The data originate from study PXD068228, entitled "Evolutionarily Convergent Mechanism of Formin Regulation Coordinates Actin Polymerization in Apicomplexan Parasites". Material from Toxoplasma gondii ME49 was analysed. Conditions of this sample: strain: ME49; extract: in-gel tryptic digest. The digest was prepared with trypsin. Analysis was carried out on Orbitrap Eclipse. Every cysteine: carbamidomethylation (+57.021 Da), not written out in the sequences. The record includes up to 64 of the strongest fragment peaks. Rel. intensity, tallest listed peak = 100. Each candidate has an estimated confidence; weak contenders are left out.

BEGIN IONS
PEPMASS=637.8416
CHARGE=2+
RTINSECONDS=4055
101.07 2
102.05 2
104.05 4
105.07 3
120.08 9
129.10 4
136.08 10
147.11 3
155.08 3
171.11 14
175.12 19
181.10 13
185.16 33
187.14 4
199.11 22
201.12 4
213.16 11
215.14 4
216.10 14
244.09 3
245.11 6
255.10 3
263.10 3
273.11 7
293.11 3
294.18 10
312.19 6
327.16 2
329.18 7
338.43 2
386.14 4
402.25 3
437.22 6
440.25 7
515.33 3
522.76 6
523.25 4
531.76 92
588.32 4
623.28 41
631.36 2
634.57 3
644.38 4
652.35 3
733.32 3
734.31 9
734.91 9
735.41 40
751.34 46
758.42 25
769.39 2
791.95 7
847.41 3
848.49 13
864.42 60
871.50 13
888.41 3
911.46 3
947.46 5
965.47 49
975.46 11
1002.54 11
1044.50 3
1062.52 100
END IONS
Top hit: VLPTLQGEFDR
Confidence: 99%
Modifications: none; Elemental formula: C57H91N15O18; Monoisotopic mass: 1273.6667 Da; Error: +1.6 ppm; Matched intensity: 71%; Backbone bonds with an ion: 7 of 10; Species: Toxoplasma gondii; Order not shown by the fragments: V1-L2, G7-E8, F9-D10
Fragment ions:
y9: 1062.52
y9++: 531.76
y7: 864.42
y8: 965.47
y6: 751.34
y5: 623.28
a2: 185.16
int. PT: 199.11
y1: 175.12
int. PT-CO: 171.11
int. PT-H2O: 181.10
b2: 213.16
int. LPT-H2O: 294.18
Imm-F: 120.08
y6-NH3: 734.31
int. PTLQ: 440.25
y9-H2O++: 522.76
int. LPT: 312.19
y3: 437.22
y8-H2O: 947.46
int. TL: 215.14
y9-NH3++: 523.25
int. TL-CO: 187.14
y9-H2O: 1044.50
int. FD: 263.10
y6-H2O: 733.32
Imm-Q: 101.07
Imm-E: 102.05